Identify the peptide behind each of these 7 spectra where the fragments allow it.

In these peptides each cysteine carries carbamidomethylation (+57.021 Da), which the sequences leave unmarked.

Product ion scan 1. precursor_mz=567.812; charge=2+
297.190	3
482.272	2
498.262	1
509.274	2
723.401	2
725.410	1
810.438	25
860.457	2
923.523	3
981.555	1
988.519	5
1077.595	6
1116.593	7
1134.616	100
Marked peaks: y4 = 509.274, y5 = 723.401, y6 = 810.438, y7 = 923.523, y9 = 1077.595, b8 = 860.457, b9 = 988.519, prec = 1134.616
Candidate: GPGISK(+86.04)YAQK
Confidence: fairly confident

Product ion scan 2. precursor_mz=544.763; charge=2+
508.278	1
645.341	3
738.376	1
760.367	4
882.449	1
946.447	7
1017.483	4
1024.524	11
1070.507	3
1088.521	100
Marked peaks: y3 = 508.278, y4 = 645.341, y5 = 760.367, y6 = 946.447, y7 = 1017.483, y6-CH4SO = 882.449, prec = 1088.521
Candidate: AAWDHM(+15.99)K(+86.04)K
Confidence: tentative

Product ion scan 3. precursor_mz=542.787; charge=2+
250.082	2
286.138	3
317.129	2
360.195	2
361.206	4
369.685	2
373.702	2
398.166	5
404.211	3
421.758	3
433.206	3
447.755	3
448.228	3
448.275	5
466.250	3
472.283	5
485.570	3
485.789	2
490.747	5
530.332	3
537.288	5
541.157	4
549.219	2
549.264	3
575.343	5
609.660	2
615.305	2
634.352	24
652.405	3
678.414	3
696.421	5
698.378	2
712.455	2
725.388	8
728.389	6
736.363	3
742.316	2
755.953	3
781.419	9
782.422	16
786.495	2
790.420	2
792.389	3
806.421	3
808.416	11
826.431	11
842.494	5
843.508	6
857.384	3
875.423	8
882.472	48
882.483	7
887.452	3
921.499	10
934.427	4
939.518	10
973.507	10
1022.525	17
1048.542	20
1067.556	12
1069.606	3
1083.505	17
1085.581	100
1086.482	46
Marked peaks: y3 = 448.275, y4 = 634.352, y5 = 781.419, y6 = 882.472, b3-H2O = 286.138, b4-H2O = 433.206
Candidate: TTTFWSK(+86.04)K
Confidence: tentative
Alternative assignments: TTTFWSKK(+86.04), doubtful
Same sequence; the site is what is uncertain.

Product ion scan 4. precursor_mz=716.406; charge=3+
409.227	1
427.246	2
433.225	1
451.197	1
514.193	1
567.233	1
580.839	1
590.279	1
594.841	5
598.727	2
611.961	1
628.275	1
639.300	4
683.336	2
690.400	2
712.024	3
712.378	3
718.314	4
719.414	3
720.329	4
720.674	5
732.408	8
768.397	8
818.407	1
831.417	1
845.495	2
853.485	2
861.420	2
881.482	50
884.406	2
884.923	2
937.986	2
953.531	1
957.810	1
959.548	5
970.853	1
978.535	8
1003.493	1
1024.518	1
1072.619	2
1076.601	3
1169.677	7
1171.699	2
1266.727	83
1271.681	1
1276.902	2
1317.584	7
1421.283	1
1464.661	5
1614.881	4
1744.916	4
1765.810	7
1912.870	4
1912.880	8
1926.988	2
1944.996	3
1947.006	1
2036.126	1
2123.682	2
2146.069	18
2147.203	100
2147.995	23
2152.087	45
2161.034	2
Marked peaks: y5 = 732.408, y6 = 845.495, y7 = 959.548, y8 = 1072.619, y9 = 1169.677, y10 = 1266.727, y11^2 = 690.400, b8 = 768.397, b9 = 881.482, b10 = 978.535, b12^2 = 594.841, a9 = 853.485, prec = 2147.203
Candidate: IEGRPGASLPPLNLK(+86.04)ELEK
Confidence: doubtful

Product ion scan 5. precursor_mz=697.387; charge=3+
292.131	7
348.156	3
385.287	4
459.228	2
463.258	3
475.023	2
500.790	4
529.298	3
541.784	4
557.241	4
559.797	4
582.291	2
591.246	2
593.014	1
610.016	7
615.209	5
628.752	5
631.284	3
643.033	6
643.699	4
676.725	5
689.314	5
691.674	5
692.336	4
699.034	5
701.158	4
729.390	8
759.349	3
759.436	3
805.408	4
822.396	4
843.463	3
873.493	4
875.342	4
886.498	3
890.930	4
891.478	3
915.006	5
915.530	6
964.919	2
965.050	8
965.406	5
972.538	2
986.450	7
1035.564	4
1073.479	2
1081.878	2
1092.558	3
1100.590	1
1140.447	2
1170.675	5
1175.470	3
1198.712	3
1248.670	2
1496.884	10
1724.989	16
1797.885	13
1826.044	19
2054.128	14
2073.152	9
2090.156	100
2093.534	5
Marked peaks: y7 = 729.390, y15 = 1724.989, y16 = 1826.044, y17^3 = 643.033, b7 = 822.396, b10 = 1248.670, b17^2 = 972.538, b3-H2O = 348.156, b9-NH3^2 = 559.797, prec = 2090.156
Candidate: YTTTQQVVK(+86.04)LIGSHTISK
Confidence: doubtful

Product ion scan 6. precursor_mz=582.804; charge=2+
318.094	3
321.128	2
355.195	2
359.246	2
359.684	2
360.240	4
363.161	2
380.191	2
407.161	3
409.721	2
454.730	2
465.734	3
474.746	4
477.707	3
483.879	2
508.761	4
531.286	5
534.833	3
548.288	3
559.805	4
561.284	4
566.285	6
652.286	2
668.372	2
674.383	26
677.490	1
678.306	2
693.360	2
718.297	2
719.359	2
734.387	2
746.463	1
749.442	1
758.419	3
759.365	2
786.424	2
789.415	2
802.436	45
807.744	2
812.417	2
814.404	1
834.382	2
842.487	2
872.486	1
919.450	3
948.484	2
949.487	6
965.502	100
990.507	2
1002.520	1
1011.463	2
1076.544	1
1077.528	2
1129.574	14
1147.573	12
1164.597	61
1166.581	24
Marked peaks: y3 = 359.246, y5 = 674.383, y6 = 802.436, y7 = 965.502, b3 = 363.161, b7 = 919.450, b8 = 990.507, y7-NH3 = 948.484, y7-NH3^2 = 474.746, y8-NH3 = 1076.544, prec = 1164.597
Candidate: AQYQDK(+72.02)LAR
Confidence: leaning

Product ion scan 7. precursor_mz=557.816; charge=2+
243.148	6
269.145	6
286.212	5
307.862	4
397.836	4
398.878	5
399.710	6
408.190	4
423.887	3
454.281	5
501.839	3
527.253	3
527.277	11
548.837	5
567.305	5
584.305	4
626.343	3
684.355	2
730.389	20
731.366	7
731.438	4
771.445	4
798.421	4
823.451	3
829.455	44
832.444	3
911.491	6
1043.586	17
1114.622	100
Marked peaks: y4 = 454.281, y6 = 730.389, y7 = 829.455, y8 = 1043.586, b6 = 798.421, b6^2 = 399.710, b7 = 911.491, b2-NH3 = 269.145, prec = 1114.622
Candidate: AK(+86.04)VFEHIGK
Confidence: fairly confident

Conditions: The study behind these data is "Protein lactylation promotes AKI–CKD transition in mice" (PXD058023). The sample material stems from Mus musculus. Proteins were digested with trypsin. Mass spectrometer: timsTOF Pro. Peaks come from MaxQuant's processed lists, in which most multiply charged fragments are given as 1+.